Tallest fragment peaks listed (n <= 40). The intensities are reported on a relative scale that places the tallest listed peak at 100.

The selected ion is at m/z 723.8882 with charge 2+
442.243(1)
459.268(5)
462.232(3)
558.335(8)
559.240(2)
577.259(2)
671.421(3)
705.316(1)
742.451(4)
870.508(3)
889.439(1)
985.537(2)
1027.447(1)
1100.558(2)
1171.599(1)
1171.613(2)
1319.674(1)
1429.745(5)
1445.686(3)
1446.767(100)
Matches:
* KFADDQAIVGGLGR, 0.99
Molecular formula: C63H103N19O20
Precursor mass error: -0.6 ppm
Matched intensity: 92%
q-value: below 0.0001
From protein: Acetyl-coenzyme A carboxylase carboxyl transferase subunit alpha (accA, B8H2N7)
Organism: Caulobacter vibrioides
Precursor neutral mass: 1445.762 Da
Residues whose order the peaks leave open: K1-F2, G10-R14
Identified fragments:
- y5-NH3, 442.243
- y5, 459.268
- b4, 462.232
- y6, 558.335
- b5-H2O, 559.240
- b5, 577.259
- y7, 671.421
- b6, 705.316
- y8, 742.451
- y9, 870.508
- b8, 889.439
- y10, 985.537
- y11, 1100.558
- y12, 1171.613
- parent, 1446.767

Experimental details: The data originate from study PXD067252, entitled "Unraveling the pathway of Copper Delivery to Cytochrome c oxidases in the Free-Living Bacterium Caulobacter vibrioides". Derived from Caulobacter vibrioides NA1000. Proteolytic enzyme: trypsin. Instrument: timsTOF Pro.